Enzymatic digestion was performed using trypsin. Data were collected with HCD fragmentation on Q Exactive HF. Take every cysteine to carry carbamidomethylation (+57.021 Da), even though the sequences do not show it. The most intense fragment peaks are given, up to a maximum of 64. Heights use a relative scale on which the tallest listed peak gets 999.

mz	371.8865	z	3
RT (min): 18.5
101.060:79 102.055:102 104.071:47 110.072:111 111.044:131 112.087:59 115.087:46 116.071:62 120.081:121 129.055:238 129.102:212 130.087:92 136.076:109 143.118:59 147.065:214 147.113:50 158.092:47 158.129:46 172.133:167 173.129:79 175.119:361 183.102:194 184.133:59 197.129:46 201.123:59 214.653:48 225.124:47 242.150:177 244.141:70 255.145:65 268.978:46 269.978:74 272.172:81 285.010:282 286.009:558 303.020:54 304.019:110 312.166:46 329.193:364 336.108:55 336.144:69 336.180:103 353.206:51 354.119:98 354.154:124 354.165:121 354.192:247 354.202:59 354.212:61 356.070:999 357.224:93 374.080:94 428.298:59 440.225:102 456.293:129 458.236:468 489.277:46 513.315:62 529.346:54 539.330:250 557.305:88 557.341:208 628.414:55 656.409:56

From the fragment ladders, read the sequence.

A neutral mass of 1112.638 Da follows from the precursor at m/z 371.8865 with charge 3+.

y fragments, read from the C-terminus, starting with one water and one proton (19.018):
y1 175.119: +156.101 = R
y2 272.172: +97.053 = P
y3 329.193: +57.021 = G
y4 458.236: +129.043 = E
y5 557.305: +99.069 = V
From the last y ion to the intact peptide (MH+): 556.34 = an unresolved gap

With a proton (1.007) as the starting point, the b ladder from the N-terminus reads:
b2 244.141: +243.134 = possibly D + K, or R + S
b3 357.224: +113.083 = L/I
b4 456.293: +99.069 = V
b5 557.341: +101.048 = T
b6 656.409: +99.068 = V

These singly charged ions give only part of the sequence: (243.134 Da)LVTVEGPR. L stands for leucine or isoleucine, which have the same mass.

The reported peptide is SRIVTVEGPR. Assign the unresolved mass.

Gap 243.134 -> SR (243.133)
Its calculated mass is 1112.630 Da, and the precursor gives 1112.638.

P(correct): 0.99
Fragment assignments: imm. E at 102.055, imm. R-NH3 at 112.087, y1-NH3 at 158.092, y1 at 175.119, b2 at 244.141, y2-NH3 at 255.145, y2 at 272.172, y3-NH3 at 312.166, y3 at 329.193, b3 at 357.224, a4 at 428.298, y4-H2O at 440.225, b4 at 456.293, y4 at 458.236, a5 at 529.346, b5-H2O at 539.330, y5 at 557.305, b5 at 557.341, a6 at 628.414, b6 at 656.409